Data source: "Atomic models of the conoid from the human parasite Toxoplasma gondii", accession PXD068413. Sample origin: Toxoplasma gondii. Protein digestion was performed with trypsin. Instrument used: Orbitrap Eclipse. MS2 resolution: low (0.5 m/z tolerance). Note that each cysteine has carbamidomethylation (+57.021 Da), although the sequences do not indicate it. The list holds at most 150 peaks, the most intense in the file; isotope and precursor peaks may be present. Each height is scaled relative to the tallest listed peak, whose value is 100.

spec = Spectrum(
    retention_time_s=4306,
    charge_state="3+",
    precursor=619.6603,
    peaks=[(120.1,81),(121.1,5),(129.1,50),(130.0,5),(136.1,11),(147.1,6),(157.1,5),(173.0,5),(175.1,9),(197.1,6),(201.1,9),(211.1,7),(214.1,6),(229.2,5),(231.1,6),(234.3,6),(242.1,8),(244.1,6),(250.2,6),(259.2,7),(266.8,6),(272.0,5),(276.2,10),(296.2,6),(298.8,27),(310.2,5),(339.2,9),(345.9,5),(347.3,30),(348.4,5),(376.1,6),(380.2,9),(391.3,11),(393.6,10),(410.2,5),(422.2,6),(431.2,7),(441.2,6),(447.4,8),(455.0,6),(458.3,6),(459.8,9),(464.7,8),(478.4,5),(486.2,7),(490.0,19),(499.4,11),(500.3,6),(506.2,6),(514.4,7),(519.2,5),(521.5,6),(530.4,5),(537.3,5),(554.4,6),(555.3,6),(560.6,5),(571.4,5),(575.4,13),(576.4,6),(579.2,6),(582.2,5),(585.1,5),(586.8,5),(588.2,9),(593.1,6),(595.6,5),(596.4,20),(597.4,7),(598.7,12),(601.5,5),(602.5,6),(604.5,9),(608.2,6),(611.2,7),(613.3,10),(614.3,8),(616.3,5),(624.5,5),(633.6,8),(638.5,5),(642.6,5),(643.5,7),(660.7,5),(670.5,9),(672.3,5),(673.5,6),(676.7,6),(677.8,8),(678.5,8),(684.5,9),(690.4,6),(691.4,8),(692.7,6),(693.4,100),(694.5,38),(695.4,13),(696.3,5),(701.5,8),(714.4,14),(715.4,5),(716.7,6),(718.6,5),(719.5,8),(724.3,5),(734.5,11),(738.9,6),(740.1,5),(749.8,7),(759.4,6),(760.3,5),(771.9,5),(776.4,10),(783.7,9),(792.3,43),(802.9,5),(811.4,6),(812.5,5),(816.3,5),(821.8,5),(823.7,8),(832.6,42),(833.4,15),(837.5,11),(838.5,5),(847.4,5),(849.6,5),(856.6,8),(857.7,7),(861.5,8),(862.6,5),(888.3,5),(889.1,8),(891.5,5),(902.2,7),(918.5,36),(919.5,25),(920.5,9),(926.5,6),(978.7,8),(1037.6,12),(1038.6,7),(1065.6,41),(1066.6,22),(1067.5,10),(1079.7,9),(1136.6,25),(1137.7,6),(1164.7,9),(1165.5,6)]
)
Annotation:
* 175.1 = y1 +R
* 499.4 = y5
* 596.4 = y6 +P
* 298.8 = y6++
* 693.4 = y7 +P
* 347.3 = y7++
* 792.3 = y8 +V
* 714.4 = b6
* 861.5 = b7 +F
* 918.5 = b8 +G
* 459.8 = b8++
* 1065.6 = b9 +F
* 1164.7 = b10 +V
* 129.1 = a1
* 120.1 = F immonium
* 597.4 = y6 iso1
* 694.5 = y7 iso1
* 715.4 = b6 iso1
* 862.6 = b7 iso1
* 919.5 = b8 iso1
* 1066.6 = b9 iso1
* 1165.5 = b10 iso1
Candidate peptides: {"RLEEDAFGFVPPPAVGR": "firm, 99%"}
Precursor mass error: +0.5 ppm; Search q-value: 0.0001; Protein: Uncharacterized protein (TGME49_232560, S8GK29); Organism: Toxoplasma gondii; Order taken from the database: R1-A6, P13-G16